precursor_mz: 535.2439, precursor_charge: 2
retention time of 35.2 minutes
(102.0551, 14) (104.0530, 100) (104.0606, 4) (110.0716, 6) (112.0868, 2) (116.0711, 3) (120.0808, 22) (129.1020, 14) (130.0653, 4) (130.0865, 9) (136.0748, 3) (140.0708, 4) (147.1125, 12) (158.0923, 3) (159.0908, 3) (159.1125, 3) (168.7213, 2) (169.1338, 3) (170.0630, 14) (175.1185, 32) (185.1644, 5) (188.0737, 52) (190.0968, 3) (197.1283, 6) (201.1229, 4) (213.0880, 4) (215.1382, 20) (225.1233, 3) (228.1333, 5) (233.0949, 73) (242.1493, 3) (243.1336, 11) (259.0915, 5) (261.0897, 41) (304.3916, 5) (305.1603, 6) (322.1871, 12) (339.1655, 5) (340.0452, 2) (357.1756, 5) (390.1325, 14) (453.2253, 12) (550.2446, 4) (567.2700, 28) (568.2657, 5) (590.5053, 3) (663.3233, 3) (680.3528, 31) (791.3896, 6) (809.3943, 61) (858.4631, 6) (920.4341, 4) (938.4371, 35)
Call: MEELNMFR (very high, 99%)
Modified residues: none
Precursor mass error: +0.0 ppm
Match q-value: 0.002
Precursor neutral mass: 1068.473 Da
Residues the ladder does not order: none
What each peak is:
102.0551 → immonium E
104.0530 → immonium M
112.0868 → immonium R-NH3
120.0808 → immonium F
158.0923 → y1-NH3
175.1185 → y1
215.1382 → internal EL-CO
225.1233 → internal EL-H2O
228.1333 → internal LN
233.0949 → a2
243.1336 → internal EL
259.0915 → internal EE
261.0897 → b2
305.1603 → y2-NH3
322.1871 → y2
339.1655 → internal ELN-H2O
357.1756 → internal ELN
390.1325 → b3
453.2253 → y3
550.2446 → y4-NH3
567.2700 → y4
663.3233 → y5-NH3
680.3528 → y5
791.3896 → y6-H2O
809.3943 → y6
920.4341 → y7-H2O
938.4371 → y7

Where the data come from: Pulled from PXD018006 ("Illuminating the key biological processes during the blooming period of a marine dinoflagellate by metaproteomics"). Taxon: Prorocentrum donghaiense. Sample conditions: material: cells (field phytoplankton); setting: coastal sea, dinoflagellate bloom area; extract: tryptic peptides, high-pH reversed-phase fraction. The protein sample was treated with trypsin for digestion. MS instrument: Q Exactive HF | fragmentation: HCD.